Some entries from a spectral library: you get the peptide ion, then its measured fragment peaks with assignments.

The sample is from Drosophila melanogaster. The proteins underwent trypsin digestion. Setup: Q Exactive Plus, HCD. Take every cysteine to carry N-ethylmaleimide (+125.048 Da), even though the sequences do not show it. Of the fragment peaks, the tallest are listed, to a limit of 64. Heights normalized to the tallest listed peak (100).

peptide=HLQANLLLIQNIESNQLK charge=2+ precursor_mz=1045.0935
147.113	7.9 (y1)
175.119	7.7
178.134	5.9
223.155	47.6 (a2)
242.150	8.2 (internal LQ)
243.109	6.8 (internal QN)
251.150	100.0 (b2)
260.197	12.5 (y2)
361.198	40.7 (b3-H2O)
379.209	24.6 (b3)
388.256	7.0 (y3)
450.246	24.0 (b4)
502.300	12.3 (y4)
523.289	4.7
540.313	7.1
547.263	6.8 (b5-NH3)
564.289	22.6 (b5)
589.331	37.2 (y5)
649.378	9.6 (a6)
660.348	11.4 (b6-NH3)
677.374	44.5 (b6)
718.373	31.5 (y6)
741.516	7.5
762.465	9.6 (a7)
770.422	4.7
773.431	11.0 (b7-NH3)
790.458	66.8 (b7)
831.457	11.6 (y7)
869.492	6.0
875.547	7.6 (a8)
886.519	8.1 (b8-NH3)
903.541	59.4 (b8)
915.498	8.9 (b16++)
928.469	5.9 (y8-NH3)
945.500	27.4 (y8)
972.547	5.4
1012.561	5.1
1014.536	25.7
1016.627	48.8 (b9)
1027.575	7.7
1036.094	20.2 (parent-H2O++)
1036.584	51.9 (parent-NH3++)
1038.529	5.7
1055.550	6.8 (y9-H2O)
1056.535	20.1 (y9-NH3)
1073.559	53.9 (y9)
1144.687	17.6 (b10)
1159.592	5.8
1186.643	61.1 (y10)
1223.594	5.9
1258.733	7.4 (b11)
1282.705	5.7 (y11-NH3)
1299.727	66.0 (y11)
1371.812	12.6 (b12)
1412.810	47.1 (y12)
1469.729	6.0
1500.858	16.5 (b13)
1525.896	16.1 (y13)
1639.938	22.9 (y14)
1710.976	30.3 (y15)
1822.007	18.6 (y16-NH3)
1830.003	4.9 (b16)
1839.035	50.2 (y16)
1952.132	6.8 (y17)
Conf.: 99%

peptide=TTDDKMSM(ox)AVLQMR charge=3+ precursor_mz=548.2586
120.081	44.9
129.102	100.0
130.087	92.7
136.076	78.4
145.097	24.8
147.113	39.7
157.097	26.8
159.113	24.2
173.092	43.7
175.108	43.8 (a2)
175.119	47.9 (y1)
184.072	16.9
185.165	13.2
197.129	12.8
201.124	12.0
203.103	28.4 (b2)
212.067	27.0
229.093	27.5
230.082	21.4
231.113	14.3
242.150	19.0
247.108	12.7
249.123	12.5
249.161	12.1
272.173	22.4
306.161	14.2 (y2)
311.106	12.7
324.083	12.5
358.135	16.7
369.225	43.2
370.208	15.1
374.230	14.3
434.220	25.5 (y3)
455.262	12.6
482.310	24.1
490.199	19.7 (b9-H2O++)
505.786	31.8
515.737	13.4
578.312	15.6
587.317	88.2
597.336	24.7
602.350	16.8
637.330	16.8
643.858	26.4
646.372	26.5 (y5)
663.322	17.9 (y11++)
688.836	13.4 (y12-CH4SO++)
699.377	15.2
708.380	11.7
717.408	36.2 (y6)
720.365	18.8
720.836	51.7 (y12++)
739.407	13.1
739.451	12.2
740.454	20.6
771.361	14.5 (y13++)
771.861	17.5 (y13++ 13C)
784.367	17.0
812.486	13.3
825.393	52.9
887.476	15.8 (y8-CH4SO)
924.462	27.5
951.476	18.0 (y8)
1010.564	15.2
Conf.: 95%

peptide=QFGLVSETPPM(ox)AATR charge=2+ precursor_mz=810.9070
119.611	5.6
120.081	15.2 (imm F)
129.103	22.9
130.065	4.5
130.086	5.9
136.076	8.1
147.113	9.7
171.113	5.3 (internal GL)
173.129	6.0
175.119	16.3 (y1)
199.181	5.5
201.123	6.3
226.119	4.6
227.176	6.0
228.135	5.0
231.113	8.6
233.132	4.8
248.139	21.0 (a2)
258.124	9.2 (b2-H2O)
258.145	4.9
259.108	8.0 (b2-NH3)
270.145	5.5
276.135	23.3 (b2)
315.146	5.5 (b3-H2O)
318.181	12.4 (internal FGL)
333.156	26.5 (b3)
343.210	7.6
347.204	6.3 (y3)
380.194	10.9 (y7++)
389.255	5.3
400.234	7.0 (y4-H2O)
401.218	34.5 (y4-NH3)
417.250	8.7 (internal FGLV)
418.244	14.9 (y4)
428.229	15.7 (b4-H2O)
429.213	35.9 (b4-NH3)
446.240	26.6 (b4)
500.287	13.2
517.314	7.8 (a5)
527.298	8.2 (b5-H2O)
528.280	18.2 (b5-NH3)
545.308	14.9 (b5)
615.315	5.7 (b6-NH3)
662.329	8.1 (y6)
695.384	28.9 (y7-CH4SO)
716.367	4.8
759.382	88.4 (y7)
769.903	27.7
796.432	16.5 (y8-CH4SO)
801.901	69.1 (parent-H2O++)
844.420	6.2 (b8-H2O)
860.431	37.7 (y8)
915.525	7.0
917.488	6.3
925.473	7.5 (y9-CH4SO)
989.473	20.1 (y9)
1012.507	45.2 (y10-CH4SO)
1058.495	7.1 (y10-H2O)
1076.504	100.0 (y10)
1111.574	21.9 (y11-CH4SO)
1175.572	40.6 (y11)
1281.676	8.9 (y13-CH4SO)
1288.661	7.3 (y12)
1345.675	20.7 (y13)
Conf.: 99%